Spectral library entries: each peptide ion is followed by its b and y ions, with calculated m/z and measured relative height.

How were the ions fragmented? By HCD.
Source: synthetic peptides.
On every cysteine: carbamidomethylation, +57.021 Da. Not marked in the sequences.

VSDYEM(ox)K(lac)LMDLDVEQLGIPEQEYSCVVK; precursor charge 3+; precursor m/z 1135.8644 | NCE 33
147.11,75 (y1)
173.13,84 (y3++)
187.11,65 (b2)
650.78,48 (b10++)
941.39,74 (b7)
1054.48,100 (b8)
1185.52,68 (b9)
1300.54,58 (b10)

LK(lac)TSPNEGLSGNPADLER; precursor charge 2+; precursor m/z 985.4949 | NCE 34
175.12,25 (y1)
304.16,8 (y2)
314.21,56 (b2)
415.26,22 (b3)
417.25,40 (y3)
532.27,12 (y4)
603.31,6 (y5)
700.36,50 (y6)
734.85,15 (y14++)
814.41,7 (y7)
871.43,22 (y8)
958.46,57 (y9)
1071.54,14 (y10)
1128.56,56 (y11)
1257.61,16 (y12)
1371.65,18 (y13)
1468.70,100 (y14)
1555.73,31 (y15)
1656.78,47 (y16)

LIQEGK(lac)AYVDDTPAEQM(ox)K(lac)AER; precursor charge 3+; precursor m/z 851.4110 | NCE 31
175.12,45 (y1)
188.10,3 (y3++)
227.18,19 (b2)
304.16,18 (y2)
355.23,18 (b3)
371.21,11 (b6++)
375.20,13 (y3)
406.73,1 (b7++)
425.71,2 (y6++)
484.28,4 (b4)
488.26,4 (b8++)
490.23,4 (y7++)
574.27,100 (y9++)
575.31,34 (y4)
624.80,8 (y10++)
703.35,1 (b12++)
722.35,13 (y5)
741.41,8 (b6)
787.39,37 (b14++)
812.45,28 (b7)
850.41,23 (y6)
906.41,2 (y15++)
975.51,18 (b8)
979.45,21 (y7)
1050.49,26 (y8)
1074.58,7 (b9)
1089.52,1 (b18++)
1147.54,69 (y9)
1189.61,1 (b10)
1304.64,1 (b11)
1363.62,1 (y11)
1478.64,2 (y12)

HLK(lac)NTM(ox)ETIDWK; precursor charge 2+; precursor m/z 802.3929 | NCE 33
147.11,32 (y1)
251.15,81 (b2)
333.19,100 (y2)
448.22,33 (y3)
451.27,22 (b3)
471.72,4 (b7++)
522.24,6 (b8++)
561.30,22 (y4)
565.31,13 (b4)
662.35,14 (y5)
666.36,9 (b5)
729.34,4 (b11++)
791.39,6 (y6)
813.39,10 (b6)
942.43,16 (b7)
1039.48,6 (y8)
1043.48,13 (b8)
1153.52,14 (y9)
1156.57,6 (b9)
1271.59,44 (b10)
1353.64,20 (y10)
1466.72,6 (y11)

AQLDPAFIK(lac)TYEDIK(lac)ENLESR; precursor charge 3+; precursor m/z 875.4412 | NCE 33
175.12,34 (y1)
200.10,79 (b2)
262.15,37 (y2)
313.19,20 (b3)
391.19,37 (y3)
428.21,16 (b4)
504.28,16 (y4)
618.32,50 (y5)
743.37,28 (b7)
747.36,78 (y6)
856.46,34 (b8)
947.48,100 (y7)
1060.56,33 (y8)
1175.59,55 (y9)
1304.63,35 (y10)
1467.70,22 (y11)
1568.74,33 (y12)
1768.86,15 (y13)

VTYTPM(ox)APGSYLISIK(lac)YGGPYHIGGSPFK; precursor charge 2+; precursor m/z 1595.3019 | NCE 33
391.23,100 (y3)
592.31,79 (y6)
842.45,65 (y8)
1216.61,76 (y12)
1379.67,83 (y13)
1579.79,80 (y14)

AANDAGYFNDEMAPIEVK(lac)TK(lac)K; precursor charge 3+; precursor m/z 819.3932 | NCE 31
143.08,5 (b2)
147.11,31 (y1)
257.12,5 (b3)
324.70,5 (y4++)
347.23,26 (y2)
372.15,13 (b4)
443.19,14 (b5)
448.28,14 (y3)
495.30,1 (y7++)
500.21,7 (b6)
543.82,72 (y8++)
648.39,21 (y4)
663.27,12 (b7)
747.46,19 (y5)
810.34,10 (b8)
823.92,1 (y13++)
876.50,67 (y6)
924.38,4 (b9)
989.59,14 (y7)
1039.41,10 (b10)
1055.48,28 (b19++)
1086.64,100 (y8)
1100.53,2 (y18++)
1155.53,7 (b20++)
1157.55,25 (y19++)
1157.68,18 (y9)
1168.45,30 (b11)
1288.72,5 (y10)
1299.49,5 (b12)
1370.53,7 (b13)

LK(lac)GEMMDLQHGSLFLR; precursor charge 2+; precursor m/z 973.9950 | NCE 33
175.12,100 (y1)
288.20,26 (y2)
314.21,62 (b2)
371.23,18 (b3)
692.41,29 (y6)
829.47,42 (y7)
917.45,23 (y15++)
957.53,31 (y8)
1070.61,37 (y9)
1185.64,41 (y10)
1447.72,25 (y12)
1633.78,49 (y14)

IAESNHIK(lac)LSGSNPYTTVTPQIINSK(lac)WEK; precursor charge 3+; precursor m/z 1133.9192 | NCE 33
147.11,4 (y1)
185.13,3 (b2)
276.16,6 (y2)
462.23,14 (y3)
652.30,22 (b6)
657.86,13 (y10++)
662.35,9 (y4)
708.38,5 (y11++)
712.36,7 (b13++)
749.38,16 (y5)
760.89,4 (b14++)
765.39,21 (b7)
842.42,4 (b15++)
863.43,25 (y6)
965.51,36 (b8)
976.51,33 (y7)
1078.59,29 (b9)
1089.59,19 (y8)
1165.62,11 (b10)
1217.65,7 (y9)
1222.64,5 (b11)
1309.67,7 (b12)
1314.71,100 (y10)
1415.75,54 (y11)
1423.72,54 (b13)
1514.82,10 (y12)
1615.87,8 (y13)
1716.92,8 (y14)